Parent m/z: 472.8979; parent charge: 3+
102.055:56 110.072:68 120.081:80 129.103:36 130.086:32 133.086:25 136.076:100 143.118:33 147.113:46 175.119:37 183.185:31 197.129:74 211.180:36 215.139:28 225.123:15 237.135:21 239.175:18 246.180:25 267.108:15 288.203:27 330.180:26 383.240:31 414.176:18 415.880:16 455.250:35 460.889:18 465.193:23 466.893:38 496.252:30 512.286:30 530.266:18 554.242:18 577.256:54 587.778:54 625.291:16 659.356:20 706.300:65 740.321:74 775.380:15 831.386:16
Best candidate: ELDREDFEHVK (high, 99%)
PTMs: none
Calculated mass: 1415.6681 Da
Share of listed intensity explained: 59%
Bond coverage: 7 of 10
Organism: Homo sapiens
Measured neutral mass: 1415.672 Da
Order not fixed by the main ion series: E1-L2, R4-D6
Identified fragments:
| m/z | ion |
|---|---|
| 102.055 | a1 |
| 110.072 | Imm-H |
| 120.081 | Imm-F |
| 129.103 | y1-H2O |
| 130.086 | y1-NH3 |
| 147.113 | y1 |
| 215.139 | a2 |
| 225.123 | b2-H2O |
| 237.135 | int HV |
| 246.180 | y2 |
| 267.108 | int EH |
| 330.180 | y5++ |
| 383.240 | y3 |
| 414.176 | int FEH |
| 466.893 | prec-H2O+++ |
| 496.252 | b4-H2O |
| 512.286 | y4 |
| 530.266 | y8++ |
| 577.256 | b9-H2O++ |
| 587.778 | y9++ |
| 625.291 | b5-H2O |
| 659.356 | y5 |
| 740.321 | b6-H2O |

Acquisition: This sample is of Homo sapiens origin. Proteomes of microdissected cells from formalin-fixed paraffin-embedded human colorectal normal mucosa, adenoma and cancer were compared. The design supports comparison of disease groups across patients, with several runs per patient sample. Experimental condition: material: colorectal tissue, microdissected cells (FFPE); clinical group: cancer. Peptide fragmentation: HCD.